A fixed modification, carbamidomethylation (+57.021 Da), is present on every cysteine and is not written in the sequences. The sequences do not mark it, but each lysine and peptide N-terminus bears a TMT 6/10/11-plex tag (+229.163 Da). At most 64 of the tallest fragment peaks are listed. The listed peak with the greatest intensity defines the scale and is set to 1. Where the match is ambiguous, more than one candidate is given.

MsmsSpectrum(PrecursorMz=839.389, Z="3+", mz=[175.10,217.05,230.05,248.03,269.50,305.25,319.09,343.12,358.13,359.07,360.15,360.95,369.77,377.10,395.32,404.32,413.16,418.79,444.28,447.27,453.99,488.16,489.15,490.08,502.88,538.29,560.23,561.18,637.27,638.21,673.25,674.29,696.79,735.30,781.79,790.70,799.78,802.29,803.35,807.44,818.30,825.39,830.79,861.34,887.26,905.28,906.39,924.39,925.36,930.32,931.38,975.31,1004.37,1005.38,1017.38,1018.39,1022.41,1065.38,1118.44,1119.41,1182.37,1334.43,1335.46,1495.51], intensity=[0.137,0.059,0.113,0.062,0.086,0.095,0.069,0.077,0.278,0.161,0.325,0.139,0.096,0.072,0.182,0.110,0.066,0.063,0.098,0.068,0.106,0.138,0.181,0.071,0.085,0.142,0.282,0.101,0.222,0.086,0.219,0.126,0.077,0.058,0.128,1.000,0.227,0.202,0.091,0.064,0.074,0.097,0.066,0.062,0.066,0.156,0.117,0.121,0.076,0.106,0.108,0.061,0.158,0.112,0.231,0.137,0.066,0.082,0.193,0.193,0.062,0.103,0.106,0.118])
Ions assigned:
y1 +R 175.10
y3 +GQ 360.15
y4 +E 489.15
y5 +A 560.23
y6 +L 673.25
y7 +E 802.29
y8 +Q 930.32
y9 +S 1017.38
y10 +T 1118.44
y12 +SE 1334.43
b1 +Q 358.13
b4 +PT(+79.97)V 735.30
b5++ +T 418.79
b7 +SV 1022.41
b8 +C 1182.37
y3-NH3 343.12
b3-H3PO4 538.29
b4-H3PO4 637.27
b5-H2O 818.30
b6-H3PO4 825.39
b6-H2O 905.28
b6-H3PO4++ 413.16
b7-H3PO4 924.39
b7-H2O 1004.37
y4 iso1 490.08
y5 iso1 561.18
b4-H3PO4 iso1 638.21
y6 iso1 674.29
y7 iso1 803.35
b7-H3PO4 iso1 925.36
y9 iso1 1018.39
y12 iso1 1335.46
ID: QPT(+79.97)VTSVCSETSQELAEGQR
Assignment confidence: 0.95
Molecular formula: C96[13C]4H168N28[15N]O42PS
Monoisotopic mass: 2515.1465 Da
Taxon: Homo sapiens
Observed mass: 2515.145 Da

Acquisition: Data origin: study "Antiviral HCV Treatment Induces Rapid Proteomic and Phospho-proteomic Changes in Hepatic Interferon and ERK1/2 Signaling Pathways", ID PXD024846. In terms of species, the sample is from Homo sapiens. Sample details: material: liver biopsy; clinical group: chronic hepatitis C virus infection; treatment: before and after direct-acting antiviral therapy mixed in TMT plex. Recorded on Orbitrap Fusion. MS2 resolution: low (0.5 m/z tolerance).